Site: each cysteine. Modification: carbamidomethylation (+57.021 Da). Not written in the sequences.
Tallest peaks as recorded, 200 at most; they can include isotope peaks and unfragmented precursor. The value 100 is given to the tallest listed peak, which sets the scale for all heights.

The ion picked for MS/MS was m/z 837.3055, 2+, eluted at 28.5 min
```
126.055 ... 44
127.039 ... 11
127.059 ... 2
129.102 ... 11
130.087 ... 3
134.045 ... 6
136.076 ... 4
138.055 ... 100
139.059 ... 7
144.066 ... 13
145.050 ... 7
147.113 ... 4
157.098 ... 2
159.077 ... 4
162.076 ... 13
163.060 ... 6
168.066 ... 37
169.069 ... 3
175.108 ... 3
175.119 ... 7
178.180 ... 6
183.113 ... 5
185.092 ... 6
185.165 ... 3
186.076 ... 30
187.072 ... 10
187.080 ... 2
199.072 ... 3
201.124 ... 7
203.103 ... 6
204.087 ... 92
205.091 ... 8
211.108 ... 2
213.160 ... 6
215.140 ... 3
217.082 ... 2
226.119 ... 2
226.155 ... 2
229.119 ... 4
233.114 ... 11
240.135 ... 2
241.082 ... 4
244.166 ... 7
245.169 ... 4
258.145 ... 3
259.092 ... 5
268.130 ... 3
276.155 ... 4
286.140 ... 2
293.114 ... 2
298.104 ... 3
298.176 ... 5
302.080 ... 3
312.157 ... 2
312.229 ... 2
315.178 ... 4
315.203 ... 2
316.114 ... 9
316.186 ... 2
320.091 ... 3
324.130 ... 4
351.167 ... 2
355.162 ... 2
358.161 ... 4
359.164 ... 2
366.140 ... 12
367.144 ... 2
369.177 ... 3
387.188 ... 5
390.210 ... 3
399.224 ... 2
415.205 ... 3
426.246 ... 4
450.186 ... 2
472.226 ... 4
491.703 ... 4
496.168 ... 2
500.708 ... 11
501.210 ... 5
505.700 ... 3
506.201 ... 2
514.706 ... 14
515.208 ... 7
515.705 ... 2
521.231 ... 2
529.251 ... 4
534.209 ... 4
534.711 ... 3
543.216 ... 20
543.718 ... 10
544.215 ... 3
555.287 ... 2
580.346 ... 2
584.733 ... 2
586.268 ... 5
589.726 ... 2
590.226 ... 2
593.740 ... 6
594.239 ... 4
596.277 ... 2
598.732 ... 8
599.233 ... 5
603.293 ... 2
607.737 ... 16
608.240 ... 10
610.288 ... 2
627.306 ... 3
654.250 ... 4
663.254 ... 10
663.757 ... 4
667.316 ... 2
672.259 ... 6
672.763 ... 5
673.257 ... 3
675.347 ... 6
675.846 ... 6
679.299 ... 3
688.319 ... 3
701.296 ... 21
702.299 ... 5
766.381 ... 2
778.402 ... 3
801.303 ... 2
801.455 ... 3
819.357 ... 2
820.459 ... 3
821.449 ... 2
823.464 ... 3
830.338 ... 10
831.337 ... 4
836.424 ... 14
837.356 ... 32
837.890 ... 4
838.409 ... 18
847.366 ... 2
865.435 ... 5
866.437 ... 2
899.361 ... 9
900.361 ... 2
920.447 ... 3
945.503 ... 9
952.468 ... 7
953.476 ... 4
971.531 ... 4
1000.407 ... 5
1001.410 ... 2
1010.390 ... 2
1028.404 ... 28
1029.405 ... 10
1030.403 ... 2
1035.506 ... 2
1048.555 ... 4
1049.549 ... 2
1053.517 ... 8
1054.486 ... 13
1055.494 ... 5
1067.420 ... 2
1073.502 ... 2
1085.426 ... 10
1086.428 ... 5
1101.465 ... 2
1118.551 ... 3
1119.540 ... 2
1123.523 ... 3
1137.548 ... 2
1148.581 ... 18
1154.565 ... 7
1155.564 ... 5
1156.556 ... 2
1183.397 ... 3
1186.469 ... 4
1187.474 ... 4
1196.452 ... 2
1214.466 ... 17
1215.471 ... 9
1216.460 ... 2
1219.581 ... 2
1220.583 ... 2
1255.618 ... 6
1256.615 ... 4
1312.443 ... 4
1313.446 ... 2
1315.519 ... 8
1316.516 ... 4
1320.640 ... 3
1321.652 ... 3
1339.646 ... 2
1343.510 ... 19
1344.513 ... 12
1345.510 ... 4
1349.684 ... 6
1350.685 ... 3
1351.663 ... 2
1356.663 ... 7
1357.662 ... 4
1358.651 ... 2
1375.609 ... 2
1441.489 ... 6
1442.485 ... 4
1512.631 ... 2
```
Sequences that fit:
  RGGGSGGGDES[Phospho]EGEEVD - 99%
Elemental formula: C59H93N20O35P
Monoisotopic mass: 1672.5850 Da
Matched intensity: 25%
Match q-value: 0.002
Source protein: Transcriptional regulator protein Pur-beta (Purb, O35295)
Position in protein: 306-322
Organism: Mus musculus
Residues whose order the peaks leave open: R1-S5, S11-G13
Matched peaks:
134.045	y1
233.114	y2
415.205	b5
472.226	b6
529.251	b7
586.268	b8
701.296	b9
830.338	b10
1183.397	b13
1312.443	b14
1441.489	b15
899.361	b11-H3PO4
450.186	b11-H3PO4^2
1028.404	b12-H3PO4
514.706	b12-H3PO4^2
1085.426	b13-H3PO4
543.216	b13-H3PO4^2
1214.466	b14-H3PO4
607.737	b14-H3PO4^2
1343.510	b15-H3PO4
672.259	b15-H3PO4^2
298.104	int. EGE-H2O
316.114	int. EGE
358.161	int. EEV
515.208	b12-H3PO4^2 13C
515.705	b12-H3PO4^2 13C2
543.718	b13-H3PO4^2 13C
544.215	b13-H3PO4^2 13C2
608.240	b14-H3PO4^2 13C
672.763	b15-H3PO4^2 13C
702.299	b9 13C
831.337	b10 13C
900.361	b11-H3PO4 13C
1029.405	b12-H3PO4 13C
1030.403	b12-H3PO4 13C2
1086.428	b13-H3PO4 13C
1215.471	b14-H3PO4 13C
1313.446	b14 13C
1344.513	b15-H3PO4 13C
1345.510	b15-H3PO4 13C2
1442.485	b15 13C

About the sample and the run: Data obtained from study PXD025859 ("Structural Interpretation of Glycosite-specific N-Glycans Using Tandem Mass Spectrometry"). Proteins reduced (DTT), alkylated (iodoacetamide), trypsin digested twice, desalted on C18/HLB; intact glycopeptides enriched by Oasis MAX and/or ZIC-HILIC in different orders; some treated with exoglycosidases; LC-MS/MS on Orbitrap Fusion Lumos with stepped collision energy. The proteins were cleaved with trypsin. For these measurements the instrument was Orbitrap Fusion Lumos and fragmentation was done by HCD.